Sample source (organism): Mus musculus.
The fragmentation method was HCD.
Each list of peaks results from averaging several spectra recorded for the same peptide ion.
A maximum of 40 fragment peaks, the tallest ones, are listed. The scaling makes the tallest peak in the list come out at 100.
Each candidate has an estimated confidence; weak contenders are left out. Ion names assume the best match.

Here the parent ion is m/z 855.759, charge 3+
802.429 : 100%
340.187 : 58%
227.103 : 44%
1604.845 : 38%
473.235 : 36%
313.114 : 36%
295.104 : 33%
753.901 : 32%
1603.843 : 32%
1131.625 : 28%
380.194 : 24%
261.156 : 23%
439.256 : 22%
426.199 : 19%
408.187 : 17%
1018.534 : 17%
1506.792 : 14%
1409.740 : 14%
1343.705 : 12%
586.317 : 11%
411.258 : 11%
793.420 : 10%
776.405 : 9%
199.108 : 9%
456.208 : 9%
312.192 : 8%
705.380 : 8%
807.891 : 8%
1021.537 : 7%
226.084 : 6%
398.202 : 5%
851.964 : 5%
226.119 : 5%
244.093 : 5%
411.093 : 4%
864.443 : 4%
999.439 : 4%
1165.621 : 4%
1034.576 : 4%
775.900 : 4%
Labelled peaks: y14²⁺ = 802.429, internal LPE = 340.187, internal PE = 227.103, y14 M+1 = 1604.845, y4 = 473.235, b3-H3PO4 = 313.114, y13²⁺ = 753.901, y14 = 1603.843, y2 = 261.156, internal PEIV = 439.256, b4-H3PO4 = 426.199, y13 = 1506.792, y12 = 1409.740, y5 = 586.317, y14-H2O²⁺ = 793.420, internal PE-CO = 199.108, y4-NH3 = 456.208, y12²⁺ = 705.380, b2-H2O = 226.084, y15²⁺ = 851.964, b2 = 244.093, b3 = 411.093, b8-H3PO4 = 864.443, y10 = 1165.621
Best match: ENS[+79.9663]LPEIVPPPFHTVLELPDNK - 99%
Mods: phosphorylation on S3
Explained intensity: 73%
Protein: Rho GTPase-activating protein 31 (Arhgap31, A6X8Z5)
Location: 270-291
Taxon: Mus musculus